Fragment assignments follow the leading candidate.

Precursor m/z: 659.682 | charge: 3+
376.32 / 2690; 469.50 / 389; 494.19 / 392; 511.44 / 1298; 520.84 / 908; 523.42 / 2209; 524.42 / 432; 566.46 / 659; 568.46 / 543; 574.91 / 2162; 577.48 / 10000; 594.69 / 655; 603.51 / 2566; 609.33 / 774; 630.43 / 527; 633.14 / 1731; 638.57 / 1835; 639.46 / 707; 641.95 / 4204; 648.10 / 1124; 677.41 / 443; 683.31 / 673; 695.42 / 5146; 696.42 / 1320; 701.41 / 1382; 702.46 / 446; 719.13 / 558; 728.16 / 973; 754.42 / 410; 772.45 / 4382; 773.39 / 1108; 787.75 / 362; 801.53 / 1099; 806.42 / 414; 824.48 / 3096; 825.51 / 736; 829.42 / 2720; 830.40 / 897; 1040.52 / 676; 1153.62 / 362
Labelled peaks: 376.32 -> y1 | 469.50 -> y6++ | 520.84 -> b9++ | 523.42 -> y2 | 524.42 -> y2 iso1 | 568.46 -> b10-H2O++ | 574.91 -> y8++ | 577.48 -> b10++ | 603.51 -> y9++ | 630.43 -> b4 | 633.14 -> b11-H2O++ | 638.57 -> y3 or y10++ | 641.95 -> b11++ | 677.41 -> y4-H2O | 683.31 -> b5-H2O | 695.42 -> y4 | 696.42 -> y4 iso1 | 701.41 -> b5 | 702.46 -> b5 iso1 | 728.16 -> b13++ | 754.42 -> b6-H2O | 772.45 -> b6 | 773.39 -> b6 iso1 | 801.53 -> b14++ | 806.42 -> y5-H2O | 824.48 -> y5 | 825.51 -> y5 iso1 | 829.42 -> b7 | 830.40 -> b7 iso1 | 1040.52 -> b9 | 1153.62 -> b10
Shortlist:
#1 (tmt)-GDLDAAGPNLEGDFK(tmt) (0.99)
Mods: a TMT 6/10/11-plex tag on the N-terminus and a TMT 6/10/11-plex tag on K15
Elemental formula: C81[13C]8H139N19[15N]2O29
Share of listed intensity explained: 90%
Bonds covered: 9 of 14
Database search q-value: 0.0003
Protein: AHNAK nucleoprotein (Ahnak, E9Q616)
Protein positions: 3159-3173
Species: Mus musculus
Order not fixed by the main ion series: G1-D4, P8-N9, G12-D13

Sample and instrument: organism=Mus musculus. Cleaved with trypsin. MS instrument: Orbitrap Fusion Lumos | fragmentation: CID. Fragment masses are of low resolution, good to about 0.5 m/z.